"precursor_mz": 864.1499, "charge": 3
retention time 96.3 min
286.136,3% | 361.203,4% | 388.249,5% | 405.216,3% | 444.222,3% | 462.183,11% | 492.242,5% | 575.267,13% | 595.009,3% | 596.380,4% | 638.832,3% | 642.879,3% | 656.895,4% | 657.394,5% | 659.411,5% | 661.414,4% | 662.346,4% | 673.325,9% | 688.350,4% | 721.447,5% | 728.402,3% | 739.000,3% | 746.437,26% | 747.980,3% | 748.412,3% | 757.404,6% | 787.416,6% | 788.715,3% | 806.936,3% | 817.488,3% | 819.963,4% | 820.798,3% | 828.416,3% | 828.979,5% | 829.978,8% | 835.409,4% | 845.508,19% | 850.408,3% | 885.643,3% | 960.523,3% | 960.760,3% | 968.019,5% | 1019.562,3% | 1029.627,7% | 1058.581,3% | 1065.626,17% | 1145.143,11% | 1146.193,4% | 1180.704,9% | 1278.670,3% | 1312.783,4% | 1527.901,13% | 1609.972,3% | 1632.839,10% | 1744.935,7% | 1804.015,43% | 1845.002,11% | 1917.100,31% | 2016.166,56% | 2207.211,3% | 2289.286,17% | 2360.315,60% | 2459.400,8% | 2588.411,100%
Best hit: MVAC[Carbamidomethyl]IVLFESKPSVALVSSLAGALK
P(correct): 99%
Modifications: carbamidomethylation on C4 | Formula: C117H200N28O33S2 | Calculated mass: 2589.4274 Da | Bonds covered: 17 of 24 | Order not fixed by the main ion series: S10-K11, S13-V14, S19-A21, G22-K25
Matched peaks:
286.136,3% [?] | 361.203,4% [?] | 388.249,5% [y4] | 405.216,3% [?] | 444.222,3% [?] | 462.183,11% [b4] | 492.242,5% [int(FESK)] | 575.267,13% [b5] | 595.009,3% [?] | 596.380,4% [?] | 638.832,3% [?] | 642.879,3% [?] | 656.895,4% [y14++] | 657.394,5% [y14++ 13C] | 659.411,5% [y7] | 661.414,4% [?] | 662.346,4% [?] | 673.325,9% [?] | 688.350,4% [b12++] | 721.447,5% [?] | 728.402,3% [?] | 739.000,3% [?] | 746.437,26% [y8] | 747.980,3% [?] | 748.412,3% [?] | 757.404,6% [?] | 787.416,6% [b7] | 788.715,3% [?] | 806.936,3% [?] | 817.488,3% [?] | 819.963,4% [y17-H2O++] | 820.798,3% [?] | 828.416,3% [?] | 828.979,5% [y17++] | 829.978,8% [?] | 835.409,4% [?] | 845.508,19% [y9] | 850.408,3% [?] | 885.643,3% [?] | 960.523,3% [?] | 960.760,3% [?] | 968.019,5% [?] | 1019.562,3% [?] | 1029.627,7% [y11] | 1058.581,3% [?] | 1065.626,17% [?] | 1145.143,11% [y22++] | 1146.193,4% [?] | 1180.704,9% [?] | 1278.670,3% [b11] | 1312.783,4% [y14] | 1527.901,13% [y16] | 1609.972,3% [?] | 1632.839,10% [b15] | 1744.935,7% [?] | 1804.015,43% [y18] | 1845.002,11% [b17] | 1917.100,31% [y19] | 2016.166,56% [y20] | 2207.211,3% [?] | 2289.286,17% [y22] | 2360.315,60% [y23] | 2459.400,8% [y24] | 2588.411,100% [?]

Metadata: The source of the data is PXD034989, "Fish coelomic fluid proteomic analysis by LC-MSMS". Peptides were produced with trypsin as the protease. Mass spectrometer: timsTOF Pro.